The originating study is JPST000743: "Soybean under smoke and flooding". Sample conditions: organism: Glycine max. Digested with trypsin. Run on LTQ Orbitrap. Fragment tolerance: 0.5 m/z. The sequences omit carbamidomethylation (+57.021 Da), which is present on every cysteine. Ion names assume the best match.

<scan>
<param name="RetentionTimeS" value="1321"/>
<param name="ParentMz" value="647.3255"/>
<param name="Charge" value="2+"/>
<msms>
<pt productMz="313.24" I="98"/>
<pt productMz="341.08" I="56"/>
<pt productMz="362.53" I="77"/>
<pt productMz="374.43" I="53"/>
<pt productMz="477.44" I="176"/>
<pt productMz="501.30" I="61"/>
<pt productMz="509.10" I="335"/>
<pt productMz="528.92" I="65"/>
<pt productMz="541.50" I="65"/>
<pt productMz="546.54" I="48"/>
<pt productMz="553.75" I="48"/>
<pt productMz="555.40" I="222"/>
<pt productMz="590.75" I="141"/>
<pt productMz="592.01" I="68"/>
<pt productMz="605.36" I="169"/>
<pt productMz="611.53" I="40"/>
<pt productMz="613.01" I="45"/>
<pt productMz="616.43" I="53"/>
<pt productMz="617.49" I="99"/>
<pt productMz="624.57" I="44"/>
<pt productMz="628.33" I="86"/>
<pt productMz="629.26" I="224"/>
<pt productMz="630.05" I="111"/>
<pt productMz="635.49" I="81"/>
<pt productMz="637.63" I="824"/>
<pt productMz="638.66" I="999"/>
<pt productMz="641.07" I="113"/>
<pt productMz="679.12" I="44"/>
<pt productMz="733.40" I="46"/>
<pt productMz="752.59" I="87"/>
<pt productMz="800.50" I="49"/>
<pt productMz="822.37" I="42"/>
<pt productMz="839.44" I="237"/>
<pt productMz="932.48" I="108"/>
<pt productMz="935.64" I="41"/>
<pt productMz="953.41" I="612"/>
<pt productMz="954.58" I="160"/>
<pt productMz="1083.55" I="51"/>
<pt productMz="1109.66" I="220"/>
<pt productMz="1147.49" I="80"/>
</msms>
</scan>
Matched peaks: 605.36 y5 | 752.59 y6 | 839.44 y7 | 953.41 y8 | 1109.66 y10 | 555.40 y10++ | 590.75 y11++ | 932.48 b9 | 1147.49 b11 | 822.37 y7-NH3 | 935.64 y8-H2O | 800.50 b8-NH3 | 313.24 a4 | 477.44 y4 or y8++ | 638.66 parent-H2O++ | 954.58 y8 isotope
Candidate: IAGVNSFQDTNK
Reliability: firm, 99%
Molecular formula: C55H88N16O20
Precursor error: +0.3 ppm
Intensity explained: 56%
Bond coverage: 8 of 11
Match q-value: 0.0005